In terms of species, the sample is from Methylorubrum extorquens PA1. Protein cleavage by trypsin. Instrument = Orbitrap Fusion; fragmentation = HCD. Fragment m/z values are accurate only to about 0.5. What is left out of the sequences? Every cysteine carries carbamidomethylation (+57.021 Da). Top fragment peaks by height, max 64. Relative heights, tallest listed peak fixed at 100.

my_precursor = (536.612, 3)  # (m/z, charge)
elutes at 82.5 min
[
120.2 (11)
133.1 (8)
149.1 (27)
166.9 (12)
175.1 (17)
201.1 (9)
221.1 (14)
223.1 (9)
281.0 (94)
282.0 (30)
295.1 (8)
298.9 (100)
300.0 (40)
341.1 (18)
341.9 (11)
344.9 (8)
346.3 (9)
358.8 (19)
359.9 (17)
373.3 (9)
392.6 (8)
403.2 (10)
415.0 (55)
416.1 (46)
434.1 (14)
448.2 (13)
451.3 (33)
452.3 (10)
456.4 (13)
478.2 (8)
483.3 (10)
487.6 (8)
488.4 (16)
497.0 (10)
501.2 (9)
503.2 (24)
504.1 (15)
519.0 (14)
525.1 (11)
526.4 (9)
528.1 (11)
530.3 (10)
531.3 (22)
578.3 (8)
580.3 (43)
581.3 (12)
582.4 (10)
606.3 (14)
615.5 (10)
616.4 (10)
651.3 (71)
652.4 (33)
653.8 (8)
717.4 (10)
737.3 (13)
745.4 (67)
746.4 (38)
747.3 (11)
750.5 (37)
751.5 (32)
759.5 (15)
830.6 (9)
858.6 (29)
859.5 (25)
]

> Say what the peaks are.
y1 +R = 175.1, y3 +YL = 451.3, y4 +E = 580.3, y5 +A = 651.3, y6 +V = 750.5, y8++ +EI = 497.0, b4 = 456.4, b6 +CE = 745.4, b6++ = 373.3, b12++ = 717.4, y3 13C = 452.3, y4 13C = 581.3, y5 13C = 652.4, b6 13C = 746.4

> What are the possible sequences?
DRAICEIVAEYLR (prob. 0.99)

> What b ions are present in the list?
b4, b6 and b12.

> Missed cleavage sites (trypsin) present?
Uncut after R2; total 1.

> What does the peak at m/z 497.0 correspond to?
The signal at m/z 497.0 corresponds to y8++, namely the last 8 residues (EIVAEYLR), charge 2+.

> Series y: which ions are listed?
y1, y3, y4, y5, y6 and y8.